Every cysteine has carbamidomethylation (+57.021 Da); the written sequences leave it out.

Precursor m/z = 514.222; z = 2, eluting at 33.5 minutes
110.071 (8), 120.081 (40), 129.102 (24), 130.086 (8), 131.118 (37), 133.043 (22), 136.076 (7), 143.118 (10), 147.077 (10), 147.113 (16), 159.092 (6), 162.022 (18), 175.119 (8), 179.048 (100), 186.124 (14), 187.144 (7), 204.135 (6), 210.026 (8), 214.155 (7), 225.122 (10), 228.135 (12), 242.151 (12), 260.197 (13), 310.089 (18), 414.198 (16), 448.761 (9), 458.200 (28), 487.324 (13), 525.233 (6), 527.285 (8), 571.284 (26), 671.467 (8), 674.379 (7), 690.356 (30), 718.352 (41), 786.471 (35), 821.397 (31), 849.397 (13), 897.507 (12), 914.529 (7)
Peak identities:
Imm-F	120.081
Imm-C(cam)	133.043
y1	179.048
y2	310.089
b4	458.200
b5	571.284
a6	690.356
b6	718.352
a7	821.397
b7	849.397
Assignment: RGEDLFMC (98%)
Chemical formula: C42H66N12O14S2
Theoretical neutral mass: 1026.4263 Da
Intensity explained: 49%
Bonds covered: 4 of 7
Source protein: DnaJ homolog subfamily A member 1 (DNAJA1, P31689)
Position in protein: 254-261
Organism: Homo sapiens
Cleavage: one end was not made by the enzyme

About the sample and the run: Species sampled: Homo sapiens. Recorded for this sample: strain: HEK293T; material: cells; genotype: overexpression of GFP-USF2; treatment: GFP-Trap pull-down (bait GFP-USF2); extract: GFP-Trap eluate. Digest: trypsin. Instrument and fragmentation method: Orbitrap Exploris 240, HCD.